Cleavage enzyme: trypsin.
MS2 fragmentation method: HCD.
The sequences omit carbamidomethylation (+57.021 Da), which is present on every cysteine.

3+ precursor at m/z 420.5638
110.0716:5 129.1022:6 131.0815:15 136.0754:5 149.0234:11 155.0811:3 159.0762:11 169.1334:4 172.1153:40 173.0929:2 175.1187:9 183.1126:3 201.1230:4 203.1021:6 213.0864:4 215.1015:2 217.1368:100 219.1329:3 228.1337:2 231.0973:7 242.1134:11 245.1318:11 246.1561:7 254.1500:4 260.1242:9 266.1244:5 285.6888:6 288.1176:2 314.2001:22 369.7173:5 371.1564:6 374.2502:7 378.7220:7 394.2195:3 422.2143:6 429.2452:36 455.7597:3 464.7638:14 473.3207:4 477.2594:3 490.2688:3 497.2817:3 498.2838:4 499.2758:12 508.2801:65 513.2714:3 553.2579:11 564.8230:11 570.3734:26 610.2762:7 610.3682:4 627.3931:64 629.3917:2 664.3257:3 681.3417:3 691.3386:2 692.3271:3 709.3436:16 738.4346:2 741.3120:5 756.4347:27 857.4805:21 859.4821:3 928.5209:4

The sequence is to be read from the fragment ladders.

Precursor record: m/z 420.5638 | charge 3+ | neutral mass 1258.670 Da.

y ions in order from the C-terminus, measured from water plus a proton (19.018):
y1 175.1187: +156.1009 = R
y2 246.1561: +71.0374 = A
y3 374.2502: +128.0941 = K
y4 473.3207: +99.0705 = V
y5 570.3734: +97.0527 = P
y6 627.3931: +57.0197 = G
y7 756.4347: +129.0416 = E
y8 857.4805: +101.0458 = T
y9 928.5209: +71.0404 = A
How far from the last y ion to MH+? 331.16 = an open gap

From these steps alone: <331.16>ATEGPVKAR.

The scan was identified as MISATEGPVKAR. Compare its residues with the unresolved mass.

MIS weighs 331.157, for the gap of 331.16.
Calculated mass 1258.670 Da; observed 1258.670 Da.

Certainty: 99%
Peak identities: 217.1368 = a2, 508.2801 = y10^2, 627.3931 = y6, 429.2452 = y8^2, 756.4347 = y7, 570.3734 = y5, 314.2001 = y6^2, 857.4805 = y8, 131.0815 = int. SA-28, 464.7638 = y9^2, 499.2758 = y10-18^2, 245.1318 = b2, 159.0762 = int. SA, 242.1134 = int. SAT-18, 564.8230 = y11^2, 175.1187 = y1, 260.1242 = int. SAT, 378.7220 = y7^2, 374.2502 = y3, 246.1561 = y2, 231.0973 = int. TE, 285.6888 = y5^2, 203.1021 = int. TE-28, 369.7173 = y7-18^2, 213.0864 = int. TE-18, 928.5209 = y9, 473.3207 = y4, 201.1230 = int. IS, 254.1500 = int. GPV, 610.3682 = y6-17, 183.1126 = int. IS-18, 155.0811 = int. GP, 455.7597 = y9-18^2, 173.0929 = int. AT, 288.1176 = int. TEG